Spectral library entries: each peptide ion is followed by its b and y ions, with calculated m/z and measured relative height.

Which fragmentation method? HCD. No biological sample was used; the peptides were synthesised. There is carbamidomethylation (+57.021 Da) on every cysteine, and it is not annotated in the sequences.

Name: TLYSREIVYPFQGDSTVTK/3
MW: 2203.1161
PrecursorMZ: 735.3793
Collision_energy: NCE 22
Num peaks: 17
147.113 6 y1
215.139 13 b2
432.235 6 b7 2+
481.769 10 b8 2+
540.272 100 y10 2+
563.301 13 b9 2+
611.827 6 b10 2+
621.804 31 y11 2+
707.357 72 y7
835.415 20 b14 2+
835.416 20 y8
863.462 11 b7
962.531 48 b8
995.499 25 y17 2+
1079.537 50 y10
1125.594 41 b9
1242.600 7 y11

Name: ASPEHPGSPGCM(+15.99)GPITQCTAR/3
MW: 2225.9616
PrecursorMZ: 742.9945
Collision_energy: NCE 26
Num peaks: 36
159.076 22 b2
175.119 10 y1
246.156 9 y2
318.150 6 y5 2+
347.204 13 y3
473.742 51 y8 2+
502.253 28 y9 2+
507.234 26 y4
522.231 25 b5
539.225 13 b11 2+
575.771 22 y10 2+
612.742 14 b12 2+
635.293 38 y5
641.253 24 b13 2+
655.786 13 y11 2+
676.305 14 b7
684.297 12 y12 2+
689.779 6 b14 2+
732.823 73 y13 2+
736.341 100 y6
746.321 19 b15 2+
763.337 33 b8
776.339 6 y14 2+
796.845 6 b16 2+
849.425 17 y7
853.376 40 y16 2+
917.411 18 b10
921.906 8 y17 2+
946.477 65 y8
986.427 7 y18 2+
1003.499 79 y9
1034.953 58 y19 2+
1077.442 20 b11
1150.534 11 y10
1224.477 17 b12
1281.499 21 b13

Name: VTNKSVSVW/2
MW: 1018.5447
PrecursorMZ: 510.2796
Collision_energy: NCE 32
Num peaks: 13
201.123 13 b2
205.097 100 y1
304.166 13 y2
315.166 3 b3
358.701 2 b7 2+
443.261 7 b4
530.293 12 b5
629.362 11 b6
705.393 4 y6
716.394 29 b7
815.462 13 b8
819.436 15 y7
920.484 10 y8

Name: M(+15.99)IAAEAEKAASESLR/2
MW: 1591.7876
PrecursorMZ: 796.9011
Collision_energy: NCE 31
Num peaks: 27
175.119 17 y1
261.127 76 b2
288.203 4 y2
332.164 89 b3
375.235 23 y3
403.201 24 b4
504.278 8 y4
531.283 13 y10 2+
532.244 20 b5
591.310 30 y5
595.804 11 y11 2+
603.281 9 b6
631.323 38 y12 2+
662.347 56 y6
666.841 93 y13 2+
723.383 20 y14 2+
732.323 6 b7
733.384 98 y7
861.479 70 y8
931.455 7 b9
990.521 64 y9
1002.492 4 b10
1061.559 100 y10
1190.601 78 y11
1261.638 91 y12
1332.675 99 y13
1445.759 5 y14

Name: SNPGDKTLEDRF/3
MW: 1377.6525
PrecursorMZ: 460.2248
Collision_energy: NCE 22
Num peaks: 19
166.086 2 y1
202.082 20 b2
283.632 1 y4 2+
299.135 1 b3
322.187 1 y2
340.174 1 y5 2+
390.698 1 y6 2+
407.209 1 b8 2+
437.214 1 y3
454.745 1 y7 2+
512.259 1 y8 2+
540.770 4 y9 2+
566.257 3 y4
589.296 100 y10 2+
646.318 1 y11 2+
679.341 1 y5
700.326 1 b7
780.389 1 y6
908.484 1 y7